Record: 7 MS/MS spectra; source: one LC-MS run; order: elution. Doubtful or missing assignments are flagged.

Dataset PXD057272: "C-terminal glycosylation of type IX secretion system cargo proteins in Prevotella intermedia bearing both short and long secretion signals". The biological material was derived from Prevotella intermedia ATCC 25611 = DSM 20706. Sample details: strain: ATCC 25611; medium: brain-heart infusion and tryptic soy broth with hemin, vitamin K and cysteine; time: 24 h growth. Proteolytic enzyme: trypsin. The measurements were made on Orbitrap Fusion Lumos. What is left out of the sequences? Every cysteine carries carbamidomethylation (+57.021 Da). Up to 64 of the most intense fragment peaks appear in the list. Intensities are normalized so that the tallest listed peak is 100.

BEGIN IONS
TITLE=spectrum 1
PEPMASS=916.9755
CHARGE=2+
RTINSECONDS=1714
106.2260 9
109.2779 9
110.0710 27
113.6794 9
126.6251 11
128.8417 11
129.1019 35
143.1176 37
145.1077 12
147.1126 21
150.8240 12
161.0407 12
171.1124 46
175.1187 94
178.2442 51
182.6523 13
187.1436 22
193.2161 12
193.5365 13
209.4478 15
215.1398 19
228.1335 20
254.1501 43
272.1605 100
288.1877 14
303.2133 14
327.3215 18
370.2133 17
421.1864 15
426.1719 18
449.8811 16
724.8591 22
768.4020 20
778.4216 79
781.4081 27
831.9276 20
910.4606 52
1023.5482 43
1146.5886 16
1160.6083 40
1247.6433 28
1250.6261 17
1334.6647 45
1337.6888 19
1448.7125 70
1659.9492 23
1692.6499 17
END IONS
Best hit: GITINSSHIEYE[Methyl]TAKR
Estimated confidence: 50%
Also possible: GITINSSHIE[Methyl]YETAKR - 40%
Too few site-determining ions to place the modification firmly.
Matched peaks for the first candidate:
Imm-H	110.07
a2+	143.12
b2+	171.11
y1+	175.12
internal IT-CO	187.14
internal IT	215.14
internal IN	228.13
b3-H2O+	254.15
b3+	272.16
y2+	303.21
internal NSSH	426.17
y12++	724.86
y14++	831.93
y7+	910.46
y8+	1023.55
y9+	1160.61
y10+	1247.64
y11+	1334.66
y12+	1448.71

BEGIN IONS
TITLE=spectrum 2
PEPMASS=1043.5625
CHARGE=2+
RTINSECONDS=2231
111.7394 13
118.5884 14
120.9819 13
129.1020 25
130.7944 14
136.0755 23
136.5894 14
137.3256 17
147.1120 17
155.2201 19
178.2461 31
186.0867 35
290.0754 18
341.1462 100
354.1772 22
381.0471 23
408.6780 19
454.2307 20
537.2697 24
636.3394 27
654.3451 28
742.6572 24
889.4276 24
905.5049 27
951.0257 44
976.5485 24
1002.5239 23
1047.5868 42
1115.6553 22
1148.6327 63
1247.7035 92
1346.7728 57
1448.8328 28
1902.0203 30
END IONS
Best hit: GQPAGDLTVVTAAD[Dehydrated]GKTVYLK
Estimated confidence: 25%
Also possible: GQPAGDLTVVTAADGKT[Dehydrated]VYLK - 10%
Too few site-determining ions to place the modification firmly.
Matched peaks for the first candidate:
y1-H2O+	129.10
Imm-Y	136.08
y1+	147.11
b2+	186.09
internal PAGD	341.15
b4+	354.18
internal PAGDL	454.23
y8+	905.50
y19++	951.03
y9+	976.55
y10+	1047.59
y11+	1148.63
y12+	1247.70
y13+	1346.77

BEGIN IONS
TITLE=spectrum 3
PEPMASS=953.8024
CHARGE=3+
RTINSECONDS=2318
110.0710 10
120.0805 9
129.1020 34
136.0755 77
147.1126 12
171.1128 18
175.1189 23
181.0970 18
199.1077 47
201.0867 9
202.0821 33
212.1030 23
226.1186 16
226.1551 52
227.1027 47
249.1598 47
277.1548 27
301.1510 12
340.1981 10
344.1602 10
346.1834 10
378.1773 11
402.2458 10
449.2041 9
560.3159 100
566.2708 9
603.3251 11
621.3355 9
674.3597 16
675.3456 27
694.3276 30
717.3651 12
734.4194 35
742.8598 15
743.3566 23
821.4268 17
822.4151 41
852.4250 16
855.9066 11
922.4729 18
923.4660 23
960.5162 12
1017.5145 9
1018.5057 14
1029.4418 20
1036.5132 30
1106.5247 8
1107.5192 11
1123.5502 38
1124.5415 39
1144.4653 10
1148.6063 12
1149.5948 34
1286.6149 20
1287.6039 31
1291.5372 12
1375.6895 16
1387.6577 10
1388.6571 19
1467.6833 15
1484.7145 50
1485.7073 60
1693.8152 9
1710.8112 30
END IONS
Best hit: SNVN[Deamidated]PKPNPSLPEPTYSNTFNGTGGIR
Estimated confidence: 55%
Also possible: SNVNPKPN[Deamidated]PSLPEPTYSNTFNGTGGIR - 40%
Too few site-determining ions to place the modification firmly.
Matched peaks for the first candidate:
Imm-F	120.08
Imm-Y	136.08
internal GI	171.11
y1+	175.12
internal PT-H2O	181.10
internal PT	199.11
b2+	202.08
internal PN	212.10
internal PK	226.16
internal PE	227.10
b3+	301.15
internal KPN	340.20
y4+	402.25
internal PTYS	449.20
y6+	560.32
internal PKPNPS	621.34
y7+	674.36
y13++	694.33
y14++	742.86
y14++ M+1	743.36
y8+	821.43
b8+	852.43
y16++	855.91
y9+	922.47
b10-H2O+	1018.51
b10+	1036.51
y11-NH3+	1106.52
y11-NH3+ M+1	1107.52
y11+	1123.55
b11+	1149.59
y12+	1286.61
b13+	1375.69
y13+	1387.66
y14-NH3+	1467.68
y14+	1484.71
y14+ M+1	1485.71
y16+	1710.81

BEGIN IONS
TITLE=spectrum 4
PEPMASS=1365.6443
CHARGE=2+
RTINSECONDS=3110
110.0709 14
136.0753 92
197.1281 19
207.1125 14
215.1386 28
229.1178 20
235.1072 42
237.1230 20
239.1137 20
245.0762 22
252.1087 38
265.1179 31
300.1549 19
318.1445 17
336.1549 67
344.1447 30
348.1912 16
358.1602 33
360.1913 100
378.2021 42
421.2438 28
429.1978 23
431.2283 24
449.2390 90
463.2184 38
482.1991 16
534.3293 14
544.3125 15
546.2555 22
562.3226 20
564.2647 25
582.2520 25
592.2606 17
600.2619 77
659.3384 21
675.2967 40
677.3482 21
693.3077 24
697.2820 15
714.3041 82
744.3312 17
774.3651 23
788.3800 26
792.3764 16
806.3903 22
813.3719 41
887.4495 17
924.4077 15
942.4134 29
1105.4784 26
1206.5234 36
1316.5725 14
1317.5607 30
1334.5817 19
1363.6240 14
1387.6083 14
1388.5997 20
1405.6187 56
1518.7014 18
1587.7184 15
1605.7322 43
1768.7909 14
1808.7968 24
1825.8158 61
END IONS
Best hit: LTYALDEVGYSIAQTYEVNHTE[Methyl]EA
Estimated confidence: 45%
Also possible: LTYALDEVGYSIAQTYEVNHTEE[Methyl]A - 45%
Too few site-determining ions to place the modification firmly.
Matched peaks for the first candidate:
Imm-H	110.07
Imm-Y	136.08
b2-H2O+	197.13
internal YA-CO	207.11
b2+	215.14
internal LD	229.12
internal YA	235.11
internal TY-CO	237.12
internal HT	239.11
internal DE	245.08
internal NH	252.11
internal TY	265.12
internal ALD	300.15
internal TYA-H2O	318.14
internal TYA	336.15
y3-H2O+	344.14
internal YAL	348.19
internal LDE	358.16
b3-H2O+	360.19
b3+	378.20
a4+	421.24
internal ALDE	429.20
b4-H2O+	431.23
b4+	449.24
internal YALD	463.22
a5+	534.33
b5-H2O+	544.31
b5+	562.32
y5-H2O+	582.25
y5+	600.26
b6-H2O+	659.34
b6+	677.35
y6-NH3+	697.28
y6+	714.30
b7-H2O+	788.38
b7+	806.39
y7+	813.37
b8-H2O+	887.45
y8-H2O+	924.41
y8+	942.41
y9+	1105.48
y10+	1206.52
y11-H2O+	1316.57
y11-NH3+	1317.56
y11+	1334.58
y12-H2O+	1387.61
y12-NH3+	1388.60
y12+	1405.62
y13+	1518.70
y14-H2O+	1587.72
y14+	1605.73
y15+	1768.79
y16-NH3+	1808.80
y16+	1825.82

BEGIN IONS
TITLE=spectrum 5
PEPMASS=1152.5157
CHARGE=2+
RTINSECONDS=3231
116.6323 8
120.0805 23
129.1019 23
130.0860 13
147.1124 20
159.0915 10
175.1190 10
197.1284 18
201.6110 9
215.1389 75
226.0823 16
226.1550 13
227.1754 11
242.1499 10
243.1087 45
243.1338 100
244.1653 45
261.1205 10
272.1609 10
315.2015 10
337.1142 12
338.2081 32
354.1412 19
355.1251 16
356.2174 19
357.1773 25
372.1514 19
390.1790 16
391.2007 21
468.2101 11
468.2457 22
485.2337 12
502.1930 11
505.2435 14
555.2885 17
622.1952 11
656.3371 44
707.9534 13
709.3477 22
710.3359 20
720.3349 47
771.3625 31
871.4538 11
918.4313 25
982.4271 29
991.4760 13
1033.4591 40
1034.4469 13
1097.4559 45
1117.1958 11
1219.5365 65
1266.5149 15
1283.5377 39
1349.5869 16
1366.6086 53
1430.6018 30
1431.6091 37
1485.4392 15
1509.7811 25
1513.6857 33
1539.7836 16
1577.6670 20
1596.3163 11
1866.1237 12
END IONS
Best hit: none found

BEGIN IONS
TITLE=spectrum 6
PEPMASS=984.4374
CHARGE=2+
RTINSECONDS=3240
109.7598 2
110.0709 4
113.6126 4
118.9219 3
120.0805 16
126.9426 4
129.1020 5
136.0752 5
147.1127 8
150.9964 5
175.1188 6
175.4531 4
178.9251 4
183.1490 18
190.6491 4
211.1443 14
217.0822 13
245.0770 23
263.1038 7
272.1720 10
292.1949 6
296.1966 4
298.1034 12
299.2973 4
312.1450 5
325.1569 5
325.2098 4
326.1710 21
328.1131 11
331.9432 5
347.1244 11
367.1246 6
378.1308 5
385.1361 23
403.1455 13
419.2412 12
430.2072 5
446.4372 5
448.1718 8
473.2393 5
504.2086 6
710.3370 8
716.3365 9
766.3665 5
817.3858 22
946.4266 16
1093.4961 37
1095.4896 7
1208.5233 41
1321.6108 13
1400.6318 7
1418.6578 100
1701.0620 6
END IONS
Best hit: DETGFPLDFETE[Dehydrated]GEFPR
Estimated confidence: 40%
Also possible: DETGFPLDFETEGE[Dehydrated]FPR - 40%
Too few site-determining ions to place the modification firmly.
Matched peaks for the first candidate:
Imm-F	120.08
y1+	175.12
internal PL-CO	183.15
internal PL	211.14
a2+	217.08
b2+	245.08
internal DF	263.10
y2+	272.17
internal E[Dehydrated]GE	298.10
internal PLD	326.17
b3-H2O+	328.11
b4-H2O+	385.14
b4+	403.15
y3+	419.24
internal FPLD	473.24
y6+	716.34
y7+	817.39
y8+	946.43
y9+	1093.50
y10+	1208.52
y11+	1321.61
y12+	1418.66

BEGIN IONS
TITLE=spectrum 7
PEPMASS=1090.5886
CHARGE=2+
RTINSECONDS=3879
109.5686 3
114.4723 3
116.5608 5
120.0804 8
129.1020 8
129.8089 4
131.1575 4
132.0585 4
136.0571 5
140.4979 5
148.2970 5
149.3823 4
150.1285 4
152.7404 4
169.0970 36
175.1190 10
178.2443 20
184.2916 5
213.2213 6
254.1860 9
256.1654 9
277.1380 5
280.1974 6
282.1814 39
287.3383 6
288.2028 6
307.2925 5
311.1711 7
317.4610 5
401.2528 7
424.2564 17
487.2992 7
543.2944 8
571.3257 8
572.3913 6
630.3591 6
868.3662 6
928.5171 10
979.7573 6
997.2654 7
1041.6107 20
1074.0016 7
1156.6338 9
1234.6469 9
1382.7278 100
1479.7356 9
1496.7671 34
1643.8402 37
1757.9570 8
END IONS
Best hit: AALPAIFNPEDLNALE[Methyl]QALR
Estimated confidence: 90%
Elemental formula: C98H158N26O30
Order not fixed by the main ion series: A1-L3, P4-A5, P9-E10, N13-L15, Q17-A18
Matched peaks:
Imm-F	120.08
internal PA	169.10
y1+	175.12
b3+	256.17
internal ALP	282.18
y2+	288.20
b5+	424.26
y4+	487.30
internal PAIFN	543.29
y5+	630.36
y8+	928.52
y9+	1041.61
y10+	1156.63
b12-H2O+	1234.65
y12+	1382.73
y13-NH3+	1479.74
y13+	1496.77
y14+	1643.84